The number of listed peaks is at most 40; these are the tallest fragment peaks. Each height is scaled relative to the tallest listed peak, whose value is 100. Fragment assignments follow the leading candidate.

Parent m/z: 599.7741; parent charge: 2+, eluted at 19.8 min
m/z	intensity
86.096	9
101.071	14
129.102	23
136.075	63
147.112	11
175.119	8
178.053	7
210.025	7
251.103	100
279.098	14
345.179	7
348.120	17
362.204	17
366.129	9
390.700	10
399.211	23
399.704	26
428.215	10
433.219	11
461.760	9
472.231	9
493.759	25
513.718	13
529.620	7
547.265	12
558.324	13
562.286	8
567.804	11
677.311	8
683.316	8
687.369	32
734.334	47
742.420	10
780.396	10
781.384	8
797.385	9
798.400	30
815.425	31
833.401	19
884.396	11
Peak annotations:
- 147.112: y1
- 547.265: y5
- 251.103: b2
- 366.129: b3
- 129.102: y1-H2O
- 348.120: b3-H2O
- 136.075: imm. Y
Best hit: SYDKSADPMGK
ID confidence: 90%
Runners-up: none close
PTMs: none | Elemental formula: C50H79N13O19S | Calculated mass: 1197.5336 Da | Precursor mass error: +0.0 ppm | Intensity explained: 33% | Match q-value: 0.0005 | Source protein: Tyrosine-protein phosphatase non-receptor type 12 (Ptpn12, P35831) | Species: Mus musculus | Precursor neutral mass: 1197.534 Da | Stretches of unproven order: S1-Y2, K4-A6, D7-G10

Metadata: Origin (species): Mus musculus. Sample conditions: material: keratinocytes; genotype: Cre-inducible TurboID-MAP3K1 transgenic. The protease used was trypsin. Recorded with HCD fragmentation (instrument: Orbitrap Eclipse).